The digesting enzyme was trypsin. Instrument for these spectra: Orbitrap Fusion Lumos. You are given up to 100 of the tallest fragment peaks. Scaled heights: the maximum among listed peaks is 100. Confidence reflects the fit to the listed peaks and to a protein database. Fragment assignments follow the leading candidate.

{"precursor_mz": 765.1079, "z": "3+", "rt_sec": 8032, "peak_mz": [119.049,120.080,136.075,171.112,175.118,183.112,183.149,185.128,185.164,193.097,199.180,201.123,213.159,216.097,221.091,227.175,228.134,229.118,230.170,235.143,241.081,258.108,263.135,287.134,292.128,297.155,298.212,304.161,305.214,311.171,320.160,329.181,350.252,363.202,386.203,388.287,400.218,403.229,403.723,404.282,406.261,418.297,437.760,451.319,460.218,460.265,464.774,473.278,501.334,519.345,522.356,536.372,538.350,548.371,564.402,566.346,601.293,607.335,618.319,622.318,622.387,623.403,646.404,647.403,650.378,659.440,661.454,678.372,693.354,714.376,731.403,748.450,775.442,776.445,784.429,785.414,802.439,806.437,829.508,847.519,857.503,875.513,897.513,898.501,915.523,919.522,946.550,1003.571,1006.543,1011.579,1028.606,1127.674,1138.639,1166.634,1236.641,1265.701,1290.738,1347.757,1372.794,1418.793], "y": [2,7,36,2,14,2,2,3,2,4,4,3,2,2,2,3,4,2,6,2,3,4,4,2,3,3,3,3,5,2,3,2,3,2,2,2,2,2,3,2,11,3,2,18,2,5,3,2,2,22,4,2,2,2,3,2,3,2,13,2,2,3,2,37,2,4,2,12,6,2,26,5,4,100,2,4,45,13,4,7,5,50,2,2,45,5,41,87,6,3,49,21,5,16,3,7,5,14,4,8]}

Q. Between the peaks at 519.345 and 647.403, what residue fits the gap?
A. The gap amounts to 128.058; the matching residue is glutamine (Q) at residue mass 128.059.

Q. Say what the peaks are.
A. 175.118: y1 | 304.161: y2 | 403.229: y3 | 618.319: y5 | 731.403: y6 | 802.439: y7 | 915.523: y8 | 1028.606: y9 | 1127.674: y10 | 1290.738: y11 | 1347.757: y12 | 1418.793: y13 | 406.261: b1 | 519.345: b2 | 647.403: b3 | 776.445: b4 | 875.513: b5 | 946.550: b6 | 1003.571: b7 | 1166.634: b8 | 1265.701: b9 | 287.134: y2-NH3 | 386.203: y3-NH3 | 601.293: y5-NH3 | 714.376: y6-NH3 | 784.429: y7-H2O | 785.414: y7-NH3 | 897.513: y8-H2O | 898.501: y8-NH3 | 1011.579: y9-NH3 | 501.334: b2-H2O | 857.503: b5-H2O | 748.450: a4 | 847.519: a5 | 1138.639: a8 | 171.112: internal-VA | 183.112: internal-TV-H2O | 185.128: internal-IA | 185.164: internal-VL-CO | 193.097: internal-GY-CO | 199.180: internal-LI-CO | 201.123: internal-TV | 213.159: internal-VL | 216.097: internal-NT | 221.091: internal-GY | 227.175: internal-LI | 228.134: internal-LN | 229.118: internal-EV | 258.108: internal-QE | 292.128: internal-AGY | 298.212: internal-LIA | 311.171: internal-LNT-H2O | 320.160: internal-GYV | 329.181: internal-LNT | 400.218: internal-ALNT | 136.075: Y immonium | 305.214: cleaved tag

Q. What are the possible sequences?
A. (tmtpro)-TIQEVAGYVLIALNTVER - high, 99%